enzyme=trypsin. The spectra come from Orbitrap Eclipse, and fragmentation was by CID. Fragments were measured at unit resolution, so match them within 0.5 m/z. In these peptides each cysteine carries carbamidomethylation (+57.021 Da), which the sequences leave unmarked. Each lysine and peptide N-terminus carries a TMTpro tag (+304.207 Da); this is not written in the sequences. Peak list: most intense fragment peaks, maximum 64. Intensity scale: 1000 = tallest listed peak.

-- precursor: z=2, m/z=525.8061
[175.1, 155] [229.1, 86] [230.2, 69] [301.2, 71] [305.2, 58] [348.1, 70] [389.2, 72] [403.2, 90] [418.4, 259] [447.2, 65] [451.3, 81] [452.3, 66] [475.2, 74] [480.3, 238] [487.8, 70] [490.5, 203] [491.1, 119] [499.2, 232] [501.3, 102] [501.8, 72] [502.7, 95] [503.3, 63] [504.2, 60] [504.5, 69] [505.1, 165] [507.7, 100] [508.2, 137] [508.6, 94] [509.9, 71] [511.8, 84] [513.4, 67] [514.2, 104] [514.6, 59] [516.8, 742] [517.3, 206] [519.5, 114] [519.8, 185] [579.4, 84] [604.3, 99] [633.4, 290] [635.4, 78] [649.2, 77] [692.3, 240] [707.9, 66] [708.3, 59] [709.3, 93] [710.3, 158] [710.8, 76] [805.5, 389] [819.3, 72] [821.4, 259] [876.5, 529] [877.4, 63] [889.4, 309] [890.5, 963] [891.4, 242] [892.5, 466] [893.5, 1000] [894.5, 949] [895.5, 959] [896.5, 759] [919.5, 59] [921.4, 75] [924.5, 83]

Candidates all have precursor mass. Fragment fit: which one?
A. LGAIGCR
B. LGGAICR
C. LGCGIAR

It is C, LGCGIAR. b and y ion matches: 6 for A, 6 for B and 8 for C.

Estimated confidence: firm, 99%
Annotation: 175.1 (y1); 229.1 (y2-NH3); 418.4 (b1); 475.2 (b2); 516.8 (parent-H2O^2); 633.4 (y6); 635.4 (b3); 692.3 (b4); 805.5 (b5); 876.5 (b6); 877.4 (b6 13C)